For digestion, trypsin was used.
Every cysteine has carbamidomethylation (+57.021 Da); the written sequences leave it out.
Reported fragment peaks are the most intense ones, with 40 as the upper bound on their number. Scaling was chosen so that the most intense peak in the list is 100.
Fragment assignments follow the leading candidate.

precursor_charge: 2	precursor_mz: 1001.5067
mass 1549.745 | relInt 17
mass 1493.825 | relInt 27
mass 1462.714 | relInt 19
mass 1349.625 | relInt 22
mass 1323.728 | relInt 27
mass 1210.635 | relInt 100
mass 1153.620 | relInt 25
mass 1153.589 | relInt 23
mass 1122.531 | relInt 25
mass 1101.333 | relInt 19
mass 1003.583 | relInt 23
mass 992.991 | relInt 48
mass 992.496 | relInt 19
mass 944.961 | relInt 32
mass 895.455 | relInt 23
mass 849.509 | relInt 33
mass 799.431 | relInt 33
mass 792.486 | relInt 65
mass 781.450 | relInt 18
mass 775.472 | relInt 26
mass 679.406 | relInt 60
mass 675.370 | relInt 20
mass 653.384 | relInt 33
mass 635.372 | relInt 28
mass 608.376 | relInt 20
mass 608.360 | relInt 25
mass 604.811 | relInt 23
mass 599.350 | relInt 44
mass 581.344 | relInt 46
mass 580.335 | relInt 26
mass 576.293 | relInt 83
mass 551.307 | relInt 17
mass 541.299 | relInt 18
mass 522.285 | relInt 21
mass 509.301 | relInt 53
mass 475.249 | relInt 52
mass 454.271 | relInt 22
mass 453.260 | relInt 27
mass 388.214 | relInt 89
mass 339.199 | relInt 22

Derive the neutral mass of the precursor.
2000.999 Da, obtained as 2 × (m/z − 1.00728).

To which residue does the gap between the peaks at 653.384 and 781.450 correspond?
Delta = 128.066; match: glutamine (Q) (residue mass 128.059).

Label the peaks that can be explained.
| m/z | ion |
|---|---|
| 388.214 | y4 |
| 475.249 | y5 +S |
| 576.293 | y6 +T |
| 675.370 | y7 +V |
| 1349.625 | y13 |
| 1462.714 | y14 +I |
| 1549.745 | y15 +S |
| 944.961 | y18^2 +PEI |
| 653.384 | b6 |
| 781.450 | b7 +Q |
| 522.285 | b5-18 |
| 635.372 | b6-18 |
| 992.496 | prec-18^2 |
| 992.991 | prec-17^2 |

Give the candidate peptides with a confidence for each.
IPEISIQDMTAQVTSPSGK
Reliability: 0.99
Next best: -

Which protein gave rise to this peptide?
Filamin-A (FLNA, P21333), residues 2166 to 2184.

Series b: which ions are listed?
b6 and b7.

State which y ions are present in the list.
y4, y5, y6, y7, y13, y14, y15 and y18.